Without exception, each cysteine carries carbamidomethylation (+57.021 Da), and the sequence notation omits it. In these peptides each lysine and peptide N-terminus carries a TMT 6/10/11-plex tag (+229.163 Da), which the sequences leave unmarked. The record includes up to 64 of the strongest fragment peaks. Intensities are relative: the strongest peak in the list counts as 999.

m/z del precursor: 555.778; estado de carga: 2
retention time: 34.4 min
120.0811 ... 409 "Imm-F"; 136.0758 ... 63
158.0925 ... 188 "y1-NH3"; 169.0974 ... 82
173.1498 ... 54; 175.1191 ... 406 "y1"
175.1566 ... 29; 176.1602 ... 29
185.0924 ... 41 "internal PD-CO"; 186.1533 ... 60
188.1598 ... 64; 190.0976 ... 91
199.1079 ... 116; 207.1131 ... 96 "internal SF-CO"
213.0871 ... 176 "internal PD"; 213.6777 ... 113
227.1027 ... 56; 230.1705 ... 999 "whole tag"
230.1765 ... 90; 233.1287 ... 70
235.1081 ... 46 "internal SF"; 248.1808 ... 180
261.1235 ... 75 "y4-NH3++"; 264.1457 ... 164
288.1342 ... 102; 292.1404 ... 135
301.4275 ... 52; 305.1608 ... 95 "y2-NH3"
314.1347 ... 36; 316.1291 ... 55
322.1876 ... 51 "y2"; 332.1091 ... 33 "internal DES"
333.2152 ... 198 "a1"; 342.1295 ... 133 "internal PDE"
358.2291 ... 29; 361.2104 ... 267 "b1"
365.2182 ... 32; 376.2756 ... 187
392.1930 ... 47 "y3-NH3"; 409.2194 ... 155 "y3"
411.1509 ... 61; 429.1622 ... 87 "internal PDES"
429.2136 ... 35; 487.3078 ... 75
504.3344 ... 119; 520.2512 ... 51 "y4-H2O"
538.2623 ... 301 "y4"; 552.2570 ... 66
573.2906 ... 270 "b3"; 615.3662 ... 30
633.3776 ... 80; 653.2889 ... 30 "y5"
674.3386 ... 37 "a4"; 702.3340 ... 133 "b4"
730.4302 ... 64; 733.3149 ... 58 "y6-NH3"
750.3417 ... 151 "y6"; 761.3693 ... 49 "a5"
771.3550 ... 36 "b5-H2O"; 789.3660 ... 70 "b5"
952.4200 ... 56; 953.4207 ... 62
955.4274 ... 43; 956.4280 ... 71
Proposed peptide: MPDESFR (0.99)
PTMs: only the fixed ones
Calculated mass: 1109.5378 Da
Species: Mus musculus
Precursor neutral mass: 1109.541 Da

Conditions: The origin of the sample is Mus musculus. Recorded for this sample: run type: fraction series; material: hippocampus; time: 12 months of age; extract: RIPA-insoluble fraction (8 M urea, 2% SDS); tmt mix: wild type and N40K transgenic; fraction: 33. Digestion of the proteins employed trypsin. For these measurements the instrument was Q Exactive HF and fragmentation was done by HCD.